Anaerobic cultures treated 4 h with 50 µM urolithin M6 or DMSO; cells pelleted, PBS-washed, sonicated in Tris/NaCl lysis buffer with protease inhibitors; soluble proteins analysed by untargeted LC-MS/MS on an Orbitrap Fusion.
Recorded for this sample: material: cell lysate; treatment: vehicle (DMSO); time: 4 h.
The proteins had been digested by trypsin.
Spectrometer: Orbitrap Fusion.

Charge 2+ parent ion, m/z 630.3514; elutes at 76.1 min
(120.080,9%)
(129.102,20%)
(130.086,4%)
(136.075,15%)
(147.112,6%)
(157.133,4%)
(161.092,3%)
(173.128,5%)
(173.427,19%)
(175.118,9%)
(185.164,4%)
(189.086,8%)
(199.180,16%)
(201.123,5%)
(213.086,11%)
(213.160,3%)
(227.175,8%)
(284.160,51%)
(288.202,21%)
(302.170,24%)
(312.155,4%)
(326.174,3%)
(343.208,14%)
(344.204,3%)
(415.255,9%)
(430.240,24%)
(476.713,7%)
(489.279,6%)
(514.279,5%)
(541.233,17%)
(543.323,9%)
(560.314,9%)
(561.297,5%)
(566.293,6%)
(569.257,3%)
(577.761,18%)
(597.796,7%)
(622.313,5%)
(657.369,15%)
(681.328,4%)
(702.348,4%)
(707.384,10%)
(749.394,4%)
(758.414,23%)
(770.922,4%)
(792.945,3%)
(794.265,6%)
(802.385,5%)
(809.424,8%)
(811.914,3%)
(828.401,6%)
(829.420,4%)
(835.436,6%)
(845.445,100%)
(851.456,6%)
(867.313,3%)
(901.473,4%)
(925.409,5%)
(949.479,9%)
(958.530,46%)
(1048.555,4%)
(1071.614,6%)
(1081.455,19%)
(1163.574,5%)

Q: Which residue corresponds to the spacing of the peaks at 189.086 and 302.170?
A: The spacing of 113.084 matches leucine or isoleucine (L/I), whose residue mass is 113.084.

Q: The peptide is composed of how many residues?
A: 12 amino acid residues.

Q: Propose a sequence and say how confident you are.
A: STIISTNLSPAR (0.99)

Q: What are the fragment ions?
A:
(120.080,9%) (?)
(129.102,20%) (?)
(130.086,4%) (?)
(136.075,15%) (?)
(147.112,6%) (?)
(157.133,4%) (?)
(161.092,3%) (a2)
(173.128,5%) (IS-CO internal)
(173.427,19%) (?)
(175.118,9%) (y1)
(185.164,4%) (?)
(189.086,8%) (b2)
(199.180,16%) (II-CO internal)
(201.123,5%) (IS internal)
(213.086,11%) (?)
(213.160,3%) (?)
(227.175,8%) (II internal)
(284.160,51%) (b3-H2O)
(288.202,21%) (?)
(302.170,24%) (b3)
(312.155,4%) (?)
(326.174,3%) (?)
(343.208,14%) (y3)
(344.204,3%) (?)
(415.255,9%) (b4)
(430.240,24%) (y4)
(476.713,7%) (?)
(489.279,6%) (?)
(514.279,5%) (?)
(541.233,17%) (?)
(543.323,9%) (y5)
(560.314,9%) (?)
(561.297,5%) (?)
(566.293,6%) (?)
(569.257,3%) (?)
(577.761,18%) (?)
(597.796,7%) (?)
(622.313,5%) (?)
(657.369,15%) (y6)
(681.328,4%) (?)
(702.348,4%) (?)
(707.384,10%) (?)
(749.394,4%) (?)
(758.414,23%) (y7)
(770.922,4%) (?)
(792.945,3%) (?)
(794.265,6%) (?)
(802.385,5%) (?)
(809.424,8%) (?)
(811.914,3%) (?)
(828.401,6%) (?)
(829.420,4%) (?)
(835.436,6%) (?)
(845.445,100%) (y8)
(851.456,6%) (?)
(867.313,3%) (?)
(901.473,4%) (?)
(925.409,5%) (?)
(949.479,9%) (?)
(958.530,46%) (y9)
(1048.555,4%) (?)
(1071.614,6%) (y10)
(1081.455,19%) (?)
(1163.574,5%) (?)

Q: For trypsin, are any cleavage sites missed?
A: No missed cleavages.